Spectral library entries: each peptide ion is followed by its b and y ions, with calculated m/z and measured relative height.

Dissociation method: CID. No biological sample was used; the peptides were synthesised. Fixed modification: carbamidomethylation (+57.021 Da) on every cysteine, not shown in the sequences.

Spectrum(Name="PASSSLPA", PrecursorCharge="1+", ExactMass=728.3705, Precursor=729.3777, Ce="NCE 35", productMz=[256.129, 343.161, 430.193, 543.277, 640.330], intensity=[20, 20, 50, 999, 120], label=["b3", "b4", "b5", "b6", "b7"])

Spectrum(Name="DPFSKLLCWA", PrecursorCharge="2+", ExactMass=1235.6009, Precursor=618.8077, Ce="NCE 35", productMz=[213.087, 276.134, 360.155, 436.165, 447.187, 481.244, 512.768, 549.249, 561.294, 574.284, 575.282, 662.333, 688.366, 790.428, 801.451, 877.460, 961.481, 1024.528], intensity=[20, 260, 130, 709, 90, 40, 130, 100, 140, 809, 140, 70, 190, 160, 999, 280, 729, 110], label=["b2", "y2", "b3", "y3", "b4", "b8²⁺", "y8²⁺", "y4", "y9²⁺", "b9²⁺", "b5", "y5", "b6", "y6", "b7", "y7", "b8", "y8"])

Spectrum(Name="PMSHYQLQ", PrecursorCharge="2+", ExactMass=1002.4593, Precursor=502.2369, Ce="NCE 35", productMz=[147.076, 229.101, 260.160, 316.133, 372.660, 388.219, 429.202, 453.191, 551.282, 616.255, 688.341, 744.313, 775.373, 857.397, 906.414], intensity=[365, 77, 346, 38, 211, 173, 557, 346, 230, 211, 38, 519, 154, 999, 38], label=["y1", "b2", "y2", "b3", "b6²⁺", "y3", "b7²⁺", "b4", "y4", "b5", "y5", "b6", "y6", "b7", "y7"])

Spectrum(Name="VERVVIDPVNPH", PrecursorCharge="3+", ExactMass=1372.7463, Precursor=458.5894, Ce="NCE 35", productMz=[156.077, 229.118, 253.130, 282.150, 292.182, 339.664, 348.724, 367.172, 385.219, 396.206, 406.237, 445.740, 466.241, 484.288, 504.298, 561.319, 563.294, 573.325, 583.356, 609.846, 637.846, 678.321, 696.440, 791.405, 811.467], intensity=[60, 90, 40, 999, 70, 490, 210, 80, 20, 90, 879, 10, 80, 30, 60, 20, 709, 40, 340, 30, 40, 250, 240, 30, 320], label=["y1", "b2", "y2", "y5²⁺", "b5²⁺", "y6²⁺", "b6²⁺", "y3", "b3", "y7²⁺", "b7²⁺", "y8²⁺", "y4", "b4", "b9²⁺", "b10²⁺", "y5", "y10²⁺", "b5", "b11²⁺", "y11²⁺", "y6", "b6", "y7", "b7"])

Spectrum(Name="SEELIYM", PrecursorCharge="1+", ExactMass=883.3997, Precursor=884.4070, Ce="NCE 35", productMz=[313.122, 346.124, 426.206, 459.209, 539.290, 572.293, 668.332, 735.356], intensity=[10, 120, 30, 430, 20, 999, 40, 889], label=["y2", "b3", "y3", "b4", "y4", "b5", "y5", "b6"])